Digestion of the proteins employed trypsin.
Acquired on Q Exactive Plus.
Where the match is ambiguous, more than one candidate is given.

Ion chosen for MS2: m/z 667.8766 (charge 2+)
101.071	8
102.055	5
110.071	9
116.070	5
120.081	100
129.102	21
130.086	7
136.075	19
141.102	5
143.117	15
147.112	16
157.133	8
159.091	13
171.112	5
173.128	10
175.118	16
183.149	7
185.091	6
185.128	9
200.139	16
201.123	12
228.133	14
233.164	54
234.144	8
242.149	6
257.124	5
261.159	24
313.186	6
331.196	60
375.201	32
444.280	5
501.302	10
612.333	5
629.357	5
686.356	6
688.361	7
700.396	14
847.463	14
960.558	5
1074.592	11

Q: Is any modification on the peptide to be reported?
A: No modifications to list.

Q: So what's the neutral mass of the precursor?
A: 1333.739 Da, i.e. (m/z − 1.00728) × 2.

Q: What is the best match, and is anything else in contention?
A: FLNLFAQGLPSK
Match confidence: near certain, 99%

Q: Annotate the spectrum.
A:
  101.07 imm. Q
  120.08 imm. F
  129.10 y1-18
  130.09 y1-17
  143.12 int. GL-28
  147.11 y1
  171.11 int. GL
  185.09 int. PS
  200.14 int. LN-28
  228.13 int. LN
  233.16 a2
  234.14 y2
  257.12 int. AQG
  261.16 b2
  313.19 y3-18
  331.20 y3
  375.20 b3
  444.28 y4
  501.30 y5
  612.33 y6-17
  629.36 y6
  700.40 y7
  847.46 y8
  1074.59 y10

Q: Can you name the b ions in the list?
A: b2 and b3.

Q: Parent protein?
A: NIPSNAP domain-containing protein (PTTT1_LOCUS36386, A0A8J9TSN9), residues 177 to 188.